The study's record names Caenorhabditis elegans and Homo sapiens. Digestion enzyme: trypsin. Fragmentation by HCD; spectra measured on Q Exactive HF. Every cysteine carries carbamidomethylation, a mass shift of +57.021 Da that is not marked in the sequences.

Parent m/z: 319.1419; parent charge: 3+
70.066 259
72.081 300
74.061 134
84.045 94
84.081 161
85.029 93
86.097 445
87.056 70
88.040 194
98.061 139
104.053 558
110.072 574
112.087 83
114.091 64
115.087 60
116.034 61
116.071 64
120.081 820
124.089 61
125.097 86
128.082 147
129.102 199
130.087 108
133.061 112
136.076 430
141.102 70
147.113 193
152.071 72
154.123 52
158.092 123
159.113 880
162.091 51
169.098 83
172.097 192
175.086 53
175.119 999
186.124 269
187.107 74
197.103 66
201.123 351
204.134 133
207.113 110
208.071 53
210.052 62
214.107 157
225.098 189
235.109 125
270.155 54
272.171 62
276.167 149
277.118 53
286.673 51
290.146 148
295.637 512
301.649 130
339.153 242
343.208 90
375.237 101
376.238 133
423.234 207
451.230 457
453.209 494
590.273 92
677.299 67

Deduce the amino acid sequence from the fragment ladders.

The precursor ion (m/z 319.1419, charge 3+) has a neutral mass of 954.404 Da.

y ladder, starting at 19.018 for water plus a proton, read from the C-terminus:
y1 175.119: +156.101 = R
y2 290.146: +115.027 = D
y3 453.209: +163.063 = Y
y4 590.273: +137.064 = H
y5 677.299: +87.026 = S
Going from the last y ion to the whole peptide (MH+): 278.11 = maybe F + M; order not shown

Sequence with mass gaps: [gap 278.11]SHYDR.

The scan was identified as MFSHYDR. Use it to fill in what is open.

278.11 = MF (calculated 278.109)
Its calculated mass is 954.402 Da, and the precursor gives 954.404.

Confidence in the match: 99%
Peak annotations: 88.040 imm. D | 104.053 imm. M | 110.072 imm. H | 112.087 imm. R-17 | 120.081 imm. F | 136.076 imm. Y | 158.092 y1-17 | 175.119 y1 | 290.146 y2 | 295.637 y4^2 | 339.153 y5^2 | 453.209 y3 | 590.273 y4 | 677.299 y5